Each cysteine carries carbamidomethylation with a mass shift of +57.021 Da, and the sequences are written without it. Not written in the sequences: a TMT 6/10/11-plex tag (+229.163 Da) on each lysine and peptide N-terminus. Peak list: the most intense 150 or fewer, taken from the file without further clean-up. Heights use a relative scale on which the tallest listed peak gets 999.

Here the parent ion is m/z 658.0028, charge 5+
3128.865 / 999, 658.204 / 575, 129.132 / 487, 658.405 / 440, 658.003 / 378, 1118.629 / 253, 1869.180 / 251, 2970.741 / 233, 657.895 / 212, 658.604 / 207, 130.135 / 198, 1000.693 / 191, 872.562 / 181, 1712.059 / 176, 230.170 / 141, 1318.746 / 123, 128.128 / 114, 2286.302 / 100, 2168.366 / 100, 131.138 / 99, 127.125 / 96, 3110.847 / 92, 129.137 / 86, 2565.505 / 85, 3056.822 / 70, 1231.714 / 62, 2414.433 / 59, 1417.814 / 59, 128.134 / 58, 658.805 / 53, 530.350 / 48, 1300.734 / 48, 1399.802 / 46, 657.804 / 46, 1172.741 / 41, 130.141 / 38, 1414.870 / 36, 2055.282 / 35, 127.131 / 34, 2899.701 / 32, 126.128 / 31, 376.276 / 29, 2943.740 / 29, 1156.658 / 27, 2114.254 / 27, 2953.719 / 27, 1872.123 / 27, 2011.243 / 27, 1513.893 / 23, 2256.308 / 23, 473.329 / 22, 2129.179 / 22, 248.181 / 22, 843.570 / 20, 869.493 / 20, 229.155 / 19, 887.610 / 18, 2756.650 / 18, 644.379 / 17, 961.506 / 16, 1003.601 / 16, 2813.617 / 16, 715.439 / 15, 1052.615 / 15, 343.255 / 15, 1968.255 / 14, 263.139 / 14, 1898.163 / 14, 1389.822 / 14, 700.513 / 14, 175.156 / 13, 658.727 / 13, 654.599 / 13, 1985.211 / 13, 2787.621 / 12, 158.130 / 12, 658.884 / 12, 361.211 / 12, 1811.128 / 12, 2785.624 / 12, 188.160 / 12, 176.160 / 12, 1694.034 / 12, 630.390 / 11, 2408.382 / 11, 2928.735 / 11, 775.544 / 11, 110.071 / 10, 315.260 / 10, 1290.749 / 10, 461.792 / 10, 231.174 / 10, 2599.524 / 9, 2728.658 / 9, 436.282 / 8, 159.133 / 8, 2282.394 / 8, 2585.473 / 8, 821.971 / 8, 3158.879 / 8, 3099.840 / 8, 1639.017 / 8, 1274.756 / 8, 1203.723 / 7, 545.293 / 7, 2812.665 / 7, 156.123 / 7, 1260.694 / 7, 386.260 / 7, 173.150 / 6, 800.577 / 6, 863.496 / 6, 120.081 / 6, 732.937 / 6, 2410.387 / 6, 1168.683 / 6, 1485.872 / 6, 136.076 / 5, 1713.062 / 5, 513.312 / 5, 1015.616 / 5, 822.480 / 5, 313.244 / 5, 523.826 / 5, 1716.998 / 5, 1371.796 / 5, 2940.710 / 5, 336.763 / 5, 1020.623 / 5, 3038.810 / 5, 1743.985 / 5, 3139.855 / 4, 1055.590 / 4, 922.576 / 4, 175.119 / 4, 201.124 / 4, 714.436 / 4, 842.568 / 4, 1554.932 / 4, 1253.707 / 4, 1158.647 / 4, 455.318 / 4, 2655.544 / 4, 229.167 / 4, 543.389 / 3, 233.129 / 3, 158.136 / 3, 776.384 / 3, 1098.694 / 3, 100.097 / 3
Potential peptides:
* IKGDMDISVPKLEGDLKGPK - very strong, 99%
PTMs: only the fixed ones | Formula: C134[13C]20H262N29[15N]5O40S | Error: +0.6 ppm | Matched intensity: 64% | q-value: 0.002 | Species: Homo sapiens | Observed mass: 3284.978 Da | Residues the ladder does not order: G3-D4, P10-K11, G14-D15
Labelled peaks:
126.13: reporter
127.13: reporter
127.13: reporter
128.13: reporter
128.13: reporter
129.13: reporter
129.14: reporter
130.14: reporter
130.14: reporter
131.14: reporter
201.12: int IS
230.17: cleaved tag
231.17: cleaved tag iso1
315.26: a1
343.26: b1
376.28: y1
455.32: y2-H2O
473.33: y2
530.35: y3
654.60: precursor-NH3^5
658.00: precursor^5
658.20: precursor^5 iso1
658.41: precursor^5 iso2
658.60: precursor^5 iso3
700.51: b2
869.49: int PKLEGD
872.56: b4
887.61: y4
1000.69: y5
1003.60: b5
1098.69: y6-NH3
1118.63: b6
1172.74: y7
1203.72: a7
1231.71: b7
1290.75: a8
1300.73: b8-H2O
1318.75: b8
1389.82: a9
1399.80: b9-H2O
1414.87: y9
1417.81: b9
1869.18: y11
1872.12: b11
1968.26: y12
1985.21: b12
2055.28: y13
2114.25: b13
2168.37: y14
2286.30: b15
2414.43: y16
2728.66: a17
2756.65: b17
2943.74: y19

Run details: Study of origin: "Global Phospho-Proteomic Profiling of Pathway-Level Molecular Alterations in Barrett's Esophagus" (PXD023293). The specimen is from Homo sapiens. Experimental condition: material: esophageal biopsy; multiplexed: Barrett's esophagus, paired adjacent normal and non-Barrett's control biopsies. Cleavage enzyme: trypsin. Spectra from Q Exactive HF-X. These are deconvoluted peaks, so an ion of higher charge, the precursor included, can appear at its 1+ m/z.